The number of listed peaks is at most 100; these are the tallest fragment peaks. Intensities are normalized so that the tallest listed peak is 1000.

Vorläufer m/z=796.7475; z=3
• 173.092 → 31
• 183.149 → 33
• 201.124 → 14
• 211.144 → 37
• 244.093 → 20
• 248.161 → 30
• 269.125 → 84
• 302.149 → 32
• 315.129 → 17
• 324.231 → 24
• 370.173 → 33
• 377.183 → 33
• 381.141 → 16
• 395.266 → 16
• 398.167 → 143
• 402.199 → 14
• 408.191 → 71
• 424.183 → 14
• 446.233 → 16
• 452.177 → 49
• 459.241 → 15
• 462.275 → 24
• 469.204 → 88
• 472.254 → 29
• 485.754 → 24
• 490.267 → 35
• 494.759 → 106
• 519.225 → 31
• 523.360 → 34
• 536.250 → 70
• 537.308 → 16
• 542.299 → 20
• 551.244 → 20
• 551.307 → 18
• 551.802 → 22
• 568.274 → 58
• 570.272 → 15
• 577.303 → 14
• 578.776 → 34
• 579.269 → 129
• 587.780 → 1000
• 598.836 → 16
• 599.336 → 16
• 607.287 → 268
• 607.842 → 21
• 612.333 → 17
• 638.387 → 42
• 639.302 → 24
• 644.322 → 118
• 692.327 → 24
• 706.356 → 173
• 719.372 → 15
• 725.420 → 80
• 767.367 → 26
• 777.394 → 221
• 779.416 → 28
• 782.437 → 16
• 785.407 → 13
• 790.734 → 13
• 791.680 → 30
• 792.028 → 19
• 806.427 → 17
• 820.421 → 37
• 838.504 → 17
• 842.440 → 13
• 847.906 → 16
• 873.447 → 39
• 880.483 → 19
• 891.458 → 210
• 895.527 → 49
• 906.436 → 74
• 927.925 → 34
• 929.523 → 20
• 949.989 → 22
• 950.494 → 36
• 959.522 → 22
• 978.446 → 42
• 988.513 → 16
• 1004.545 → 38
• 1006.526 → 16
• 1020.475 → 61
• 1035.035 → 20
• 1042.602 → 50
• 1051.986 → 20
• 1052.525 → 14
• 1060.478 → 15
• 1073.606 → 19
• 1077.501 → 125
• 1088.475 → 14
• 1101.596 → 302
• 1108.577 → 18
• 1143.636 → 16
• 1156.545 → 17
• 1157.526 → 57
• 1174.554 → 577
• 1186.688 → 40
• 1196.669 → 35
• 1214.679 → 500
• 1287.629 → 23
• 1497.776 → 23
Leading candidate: ATFGLSDKAPILPGNEAVAQC(cam)TK
Estimated probability: 0.99
PTMs: carbamidomethylation on C21
Elemental formula: C104H170N28O34S
Calculated mass: 2387.2155 Da
Precursor error: +2.2 ppm
Matched intensity: 85%
Cleavages seen: 20 of 22
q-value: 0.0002
Protein: Lam-2 (WBGene00276112, A0A2A6CR85)
Peak assignments:
  587.780 y11 2+
  1174.554 y11
  1214.679 b12
  1101.596 b11
  607.287 y5
  777.394 y7
  891.458 b9
  706.356 y6
  398.167 int. PGNE
  579.269 y11-NH3 2+
  1077.501 y10
  644.322 y12 2+
  494.759 b10 2+
  469.204 int. PGNEA
  269.125 int. PGN
  906.436 y8
  408.191 y3
  536.250 y4
  1020.475 y9
  568.274 int. PGNEAV
  1157.526 y11-NH3
  1186.688 a12
  873.447 b9-H2O
  820.421 b8
  211.144 int. PI
  950.494 y18 2+ 13C
  1196.669 b12-H2O
  490.267 b5
  578.776 y11-H2O 2+
  183.149 int. PI-CO
  377.183 b4
  302.149 b3-H2O
  519.225 y4-NH3
  173.092 b2
  248.161 y2
  472.254 b5-H2O
  324.231 int. PIL
  462.275 a5
  485.754 b10-H2O 2+
  692.327 b7
  1287.629 y12
  1497.776 y14
  949.989 y18 2+
  607.842 b12 2+
  244.093 int. NE
  1035.035 y20 2+
  542.299 b11-H2O 2+
  1073.606 a11
  1108.577 y21 2+
  551.307 b11 2+
  315.129 int. NEA
  806.427 b16 2+
  1156.545 y11-H2O
  598.836 b12-H2O 2+
  599.336 b12-H2O 2+ 13C
  395.266 int. APIL
  988.513 b10
  446.233 b9 2+
  1006.526 y19 2+
  1060.478 y10-NH3
  577.303 b6
  201.124 int. LS
  402.199 b8-NH3 2+

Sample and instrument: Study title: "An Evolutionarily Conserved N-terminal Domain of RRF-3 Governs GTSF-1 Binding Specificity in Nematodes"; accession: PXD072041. The study covers Caenorhabditis briggsae and Pristionchus pacificus. Gravid adult lysate immunoprecipitation; short SDS-PAGE run, in-gel trypsin digestion, StageTip desalting; nano-LC C18 94 min gradient on Q Exactive Plus, top 10 data-dependent acquisition, label-free quantification with MaxQuant. The sample: material: whole animals (gravid adults); genotype: wild type; treatment: IgG control (rabbit IgG); time: adult; extract: immunoprecipitation. Proteins were subjected to digestion with trypsin. Setup: Q Exactive Plus, HCD.